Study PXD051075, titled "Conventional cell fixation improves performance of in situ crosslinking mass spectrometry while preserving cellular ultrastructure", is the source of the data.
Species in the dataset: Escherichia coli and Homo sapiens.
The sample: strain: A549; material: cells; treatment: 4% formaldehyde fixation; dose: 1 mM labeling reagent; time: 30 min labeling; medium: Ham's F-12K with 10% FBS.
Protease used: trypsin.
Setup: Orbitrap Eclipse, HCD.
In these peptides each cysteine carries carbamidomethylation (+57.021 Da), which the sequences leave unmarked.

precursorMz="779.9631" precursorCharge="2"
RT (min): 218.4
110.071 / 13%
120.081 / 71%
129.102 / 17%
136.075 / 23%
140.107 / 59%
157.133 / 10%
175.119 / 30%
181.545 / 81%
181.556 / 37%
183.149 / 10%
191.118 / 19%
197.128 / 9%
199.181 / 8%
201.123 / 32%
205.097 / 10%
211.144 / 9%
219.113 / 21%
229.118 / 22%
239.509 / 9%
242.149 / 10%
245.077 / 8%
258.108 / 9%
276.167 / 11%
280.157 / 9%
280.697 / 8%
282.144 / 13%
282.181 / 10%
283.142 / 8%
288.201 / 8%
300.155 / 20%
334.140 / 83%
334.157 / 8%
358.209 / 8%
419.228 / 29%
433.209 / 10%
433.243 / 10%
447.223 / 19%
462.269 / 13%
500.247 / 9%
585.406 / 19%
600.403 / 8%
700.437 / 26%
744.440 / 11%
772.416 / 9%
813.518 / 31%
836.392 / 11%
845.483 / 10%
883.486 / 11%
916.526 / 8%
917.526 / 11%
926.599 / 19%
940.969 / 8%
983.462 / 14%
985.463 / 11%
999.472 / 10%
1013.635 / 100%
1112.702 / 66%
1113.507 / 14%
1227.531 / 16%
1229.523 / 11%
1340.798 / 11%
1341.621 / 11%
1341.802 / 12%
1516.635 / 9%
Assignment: FADIVSILDK(+56.03)LIR
How sure: 90%
Also possible: n/a
PTMs: propionylation on K10; Molecular formula: C73H123N17O20; Precursor error: -0.9 ppm; Matched intensity: 49%; Source protein: Ephrin type-A receptor 2 (EPHA2, P29317); Protein's organism: Homo sapiens; Measured neutral mass: 1557.912 Da
Ion assignments: {"y8": 1013.635, "b3": 334.140, "imm. F": 120.081, "y9": 1112.702, "int. SI": 201.123, "y6": 813.518, "y1": 175.119, "a4": 419.228, "y5": 700.437, "int. DI": 229.118, "b2": 219.113, "int. DK(+56.03)": 300.155, "a2": 191.118, "y4": 585.406, "y7": 926.599, "b4": 447.223, "y2": 288.201}